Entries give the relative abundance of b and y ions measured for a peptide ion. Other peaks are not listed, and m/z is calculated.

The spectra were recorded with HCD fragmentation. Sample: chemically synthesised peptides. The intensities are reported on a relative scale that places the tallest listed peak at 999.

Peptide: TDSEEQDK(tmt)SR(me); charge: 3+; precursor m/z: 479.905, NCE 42
189.135  460 <y1>
217.082  859 <b2>
276.167  150 <y2>
304.114  60 <b3>
317.216  999 <y3^2+>
374.729  260 <y4^2+>
438.759  370 <y5^2+>
503.280  509 <y6^2+>
567.801  210 <y7^2+>
611.317  729 <y8^2+>
668.831  220 <y9^2+>

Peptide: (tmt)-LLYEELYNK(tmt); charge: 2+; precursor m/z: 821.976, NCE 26
343.254  999 <b1>
376.276  370 <y1>
456.338  989 <b2>
490.319  559 <y2>
619.402  559 <b3>
653.382  709 <y3>
748.444  519 <b4>
766.466  529 <y4>
877.487  599 <b5>
895.509  559 <y5>
990.571  589 <b6>
1024.551  579 <y6>
1153.634  380 <b7>
1187.615  829 <y7>
1267.677  260 <b8>
1300.699  869 <y8>

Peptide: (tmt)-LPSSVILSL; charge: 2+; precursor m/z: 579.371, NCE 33
132.102  60 <y1>
219.134  340 <y2>
332.218  40 <y3>
343.254  100 <b1>
527.339  20 <b3>
614.371  200 <b4>
713.440  999 <b5>
826.524  749 <b6>
939.608  150 <b7>
1026.640  10 <b8>

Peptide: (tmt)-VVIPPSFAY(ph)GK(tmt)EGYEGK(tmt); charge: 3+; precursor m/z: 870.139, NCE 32
329.239  300 <b1>
376.276  110 <y1>
428.307  529 <b2>
433.297  130 <y2>
541.391  969 <b3>
562.340  50 <y3>
634.866  10 <y7^2+>
638.444  20 <b4>
663.377  70 <y8^2+>
782.425  110 <y5>
784.892  40 <y9^2+>
820.410  70 <y10^2+>
822.529  10 <b6>
849.475  50 <b11^2+>
893.945  40 <y11^2+>
911.467  50 <y6>
913.997  60 <b12^2+>
937.461  180 <y12^2+>
942.507  20 <b13^2+>
1034.513  999 <y14^2+>
1088.560  40 <b15^2+>
1091.055  120 <y15^2+>
1140.589  60 <y16^2+>

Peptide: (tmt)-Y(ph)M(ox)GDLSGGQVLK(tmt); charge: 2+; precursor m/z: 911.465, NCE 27
376.276  999 <y1>
473.200  220 <b1>
489.360  430 <y2>
588.428  190 <y3>
620.235  50 <b2>
677.257  50 <b3>
716.487  70 <y4>
773.508  100 <y5>
792.284  739 <b4>
905.368  190 <b5>
917.562  230 <y7>
992.400  70 <b6>
1030.646  549 <y8>
1049.421  60 <b7>
1145.673  30 <y9>
1202.694  80 <y10>
1333.570  80 <b10>
1446.654  150 <b11>